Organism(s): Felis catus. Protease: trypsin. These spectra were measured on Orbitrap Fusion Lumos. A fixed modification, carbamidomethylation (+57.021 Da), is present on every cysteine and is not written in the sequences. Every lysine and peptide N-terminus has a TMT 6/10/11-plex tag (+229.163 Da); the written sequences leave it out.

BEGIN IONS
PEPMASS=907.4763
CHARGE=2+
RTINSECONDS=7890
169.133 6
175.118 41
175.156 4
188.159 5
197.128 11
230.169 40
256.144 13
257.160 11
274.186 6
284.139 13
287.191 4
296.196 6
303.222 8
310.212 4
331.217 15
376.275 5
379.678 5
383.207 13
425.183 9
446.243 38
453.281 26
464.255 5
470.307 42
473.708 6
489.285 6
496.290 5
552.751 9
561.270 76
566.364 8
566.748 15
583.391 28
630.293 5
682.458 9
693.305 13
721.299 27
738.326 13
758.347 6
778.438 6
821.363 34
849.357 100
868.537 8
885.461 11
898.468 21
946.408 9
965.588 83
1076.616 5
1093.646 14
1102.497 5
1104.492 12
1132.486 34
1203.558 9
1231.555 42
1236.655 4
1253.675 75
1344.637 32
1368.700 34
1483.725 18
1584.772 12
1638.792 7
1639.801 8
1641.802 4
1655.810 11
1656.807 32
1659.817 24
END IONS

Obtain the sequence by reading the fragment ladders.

The precursor ion (m/z 907.4763, charge 2+) has a neutral mass of 1812.938 Da.

y series, C-terminal end first, starting from the mass of water plus a proton (19.018):
y1 175.118: +156.100 = R
y2 274.186: +99.068 = V
y4 470.307: +196.121 = perhaps P + V (order unknown)
y5 583.391: +113.084 = L/I
y6 682.458: +99.067 = V
y7 868.537: +186.079 = W
y8 965.588: +97.051 = P
y9 1093.646: +128.058 = Q
y10 1253.675: +160.029 = C(+57.02)
y11 1368.700: +115.025 = D
y12 1483.725: +115.025 = D
End of the y ladder to MH+: 330.22 = T with the terminal +229.16

We read the b series from the N-terminus, starting from a proton (1.007):
b1 331.217: +330.210 = T with the terminal +229.16
b2 446.243: +115.026 = D
b3 561.270: +115.027 = D
b4 721.299: +160.029 = C(+57.02)
b5 849.357: +128.058 = Q
b6 946.408: +97.051 = P
b7 1132.486: +186.078 = W
b8 1231.555: +99.069 = V
b9 1344.637: +113.082 = L/I

From these steps alone: TDDCQPWVL{196.121}VR. Leu and Ile weigh the same, so both are written L.

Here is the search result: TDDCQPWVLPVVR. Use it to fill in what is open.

PV accounts for the 196.121 gap (calc. 196.121).
The peptide's calculated mass is 1812.940 Da.

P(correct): 99%
Matched peaks:
169.133  int PV-CO
175.118  y(1)+
197.128  int PV
230.169  intact tag
256.144  int PW-CO
257.160  y(2)-NH3+
274.186  y(2)+
284.139  int PW
296.196  int PVV
303.222  a(1)+
310.212  int VLP
331.217  b(1)+
383.207  int PWV
446.243  b(2)+
453.281  y(4)-NH3+
470.307  y(4)+
496.290  int PWVL
561.270  b(3)+
566.364  y(5)-NH3+
583.391  y(5)+
682.458  y(6)+
693.305  a(4)+
721.299  b(4)+
821.363  a(5)+
849.357  b(5)+
868.537  y(7)+
898.468  precursor-H2O++
946.408  b(6)+
965.588  y(8)+
1076.616  y(9)-NH3+
1093.646  y(9)+
1104.492  a(7)+
1132.486  b(7)+
1203.558  a(8)+
1231.555  b(8)+
1236.655  y(10)-NH3+
1253.675  y(10)+
1344.637  b(9)+
1368.700  y(11)+
1483.725  y(12)+